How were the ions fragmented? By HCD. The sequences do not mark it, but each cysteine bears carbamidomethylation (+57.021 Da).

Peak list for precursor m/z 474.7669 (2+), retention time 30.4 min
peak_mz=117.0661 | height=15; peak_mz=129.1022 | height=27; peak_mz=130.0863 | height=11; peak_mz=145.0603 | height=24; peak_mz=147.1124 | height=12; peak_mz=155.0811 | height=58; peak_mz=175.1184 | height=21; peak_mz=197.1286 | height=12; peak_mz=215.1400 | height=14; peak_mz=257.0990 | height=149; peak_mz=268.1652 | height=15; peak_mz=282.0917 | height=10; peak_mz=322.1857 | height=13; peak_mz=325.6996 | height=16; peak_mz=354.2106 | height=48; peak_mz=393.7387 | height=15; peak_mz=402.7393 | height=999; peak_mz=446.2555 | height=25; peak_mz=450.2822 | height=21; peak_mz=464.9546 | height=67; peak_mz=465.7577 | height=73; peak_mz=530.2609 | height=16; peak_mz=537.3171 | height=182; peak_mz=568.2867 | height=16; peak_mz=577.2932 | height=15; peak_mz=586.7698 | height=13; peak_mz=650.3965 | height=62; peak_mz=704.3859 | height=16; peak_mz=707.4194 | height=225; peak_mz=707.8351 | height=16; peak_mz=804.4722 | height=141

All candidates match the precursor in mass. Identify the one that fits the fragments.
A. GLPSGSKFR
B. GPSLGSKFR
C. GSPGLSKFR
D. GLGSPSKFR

C - GSPGLSKFR. b and y ion matches: 6 for A, 8 for B, 12 for C and 5 for D.

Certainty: almost certain
Peak identities:
y7++	402.7393
y6	707.4194
y4	537.3171
y7	804.4722
prec-H2O++	465.7577
y5	650.3965
internal PG	155.0811
y6++	354.2106
y8++	446.2555
b2	145.0603
y1	175.1184
y3	450.2822
y5++	325.6996
a2	117.0661
y7-H2O++	393.7387
internal PGL	268.1652
y2	322.1857